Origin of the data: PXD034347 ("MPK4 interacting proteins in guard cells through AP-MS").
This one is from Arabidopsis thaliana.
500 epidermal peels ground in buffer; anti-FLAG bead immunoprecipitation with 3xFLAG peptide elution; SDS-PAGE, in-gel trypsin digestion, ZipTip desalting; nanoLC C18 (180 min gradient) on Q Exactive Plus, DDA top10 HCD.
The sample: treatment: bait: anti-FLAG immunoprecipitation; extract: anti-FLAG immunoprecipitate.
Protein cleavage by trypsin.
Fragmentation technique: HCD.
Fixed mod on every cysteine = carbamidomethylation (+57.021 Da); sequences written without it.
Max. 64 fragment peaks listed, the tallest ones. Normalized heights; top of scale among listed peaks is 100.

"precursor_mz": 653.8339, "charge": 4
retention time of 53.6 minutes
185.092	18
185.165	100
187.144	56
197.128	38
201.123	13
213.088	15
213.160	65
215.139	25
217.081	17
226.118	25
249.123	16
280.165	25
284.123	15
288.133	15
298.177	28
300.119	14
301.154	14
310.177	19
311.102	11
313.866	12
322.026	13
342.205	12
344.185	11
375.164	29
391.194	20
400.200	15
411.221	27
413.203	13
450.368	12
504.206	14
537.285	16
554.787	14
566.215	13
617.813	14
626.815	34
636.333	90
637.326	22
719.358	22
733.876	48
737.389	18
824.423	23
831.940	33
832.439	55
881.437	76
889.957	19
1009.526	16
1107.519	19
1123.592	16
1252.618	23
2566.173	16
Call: LVESGFTTDPVTIENKGSTPQTYK
How sure: 0.99
PTMs: none; Formula: C115H182N28O41; Monoisotopic mass: 2611.3017 Da; Intensity explained: 76%; Bond coverage: 13 of 23; Order not fixed by the main ion series: L1-V2, S4-D9, P10-V11, T12-I13, P20-Q21, Y23-K24
Peak identities:
185.092	18 int(DP-CO)
185.165	100 a2
187.144	56 int(TI-CO)
197.128	38 int(PV)
201.123	13 int(VT)
213.088	15 int(DP)
213.160	65 b2
215.139	25 int(TI)
217.081	17 int(ES)
226.118	25 int(PQ)
249.123	16 int(FT)
280.165	25 int(PVT-H2O)
284.123	15 ?
288.133	15 ?
298.177	28 int(PVT)
300.119	14 ?
301.154	14 ?
310.177	19 y2
311.102	11 ?
313.866	12 ?
322.026	13 ?
342.205	12 b3
344.185	11 int(TIE)
375.164	29 ?
391.194	20 ?
400.200	15 ?
411.221	27 y3
413.203	13 int(TDPV)
450.368	12 ?
504.206	14 ?
537.285	16 ?
554.787	14 ?
566.215	13 ?
617.813	14 y11-H2O 2+
626.815	34 y11 2+
636.333	90 y5
637.326	22 ?
719.358	22 y6-H2O
733.876	48 y13 2+
737.389	18 y6
824.423	23 y7
831.940	33 y15 2+
832.439	55 y15 2+ iso1
881.437	76 y8
889.957	19 ?
1009.526	16 y9
1107.519	19 ?
1123.592	16 y10
1252.618	23 y11
2566.173	16 ?